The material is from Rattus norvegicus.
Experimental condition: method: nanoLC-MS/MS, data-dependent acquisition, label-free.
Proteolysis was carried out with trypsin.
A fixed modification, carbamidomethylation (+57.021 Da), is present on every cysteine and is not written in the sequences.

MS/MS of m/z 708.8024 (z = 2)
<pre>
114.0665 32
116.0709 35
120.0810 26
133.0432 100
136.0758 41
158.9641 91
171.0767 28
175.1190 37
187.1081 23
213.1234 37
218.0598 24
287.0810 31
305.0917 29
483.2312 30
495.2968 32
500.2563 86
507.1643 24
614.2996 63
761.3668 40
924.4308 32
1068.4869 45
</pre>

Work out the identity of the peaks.
imm F	120.0810
imm C(cam)	133.0432
imm Y	136.0758
b2-18	171.0767
y1	175.1190
internal CG	218.0598
internal CGS-18	287.0810
internal CGS	305.0917
y4-17	483.2312
y4	500.2563
y5	614.2996
y6	761.3668
y7	924.4308
y9	1068.4869

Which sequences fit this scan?
STCGSYFNPNNR
Probability correct: 99%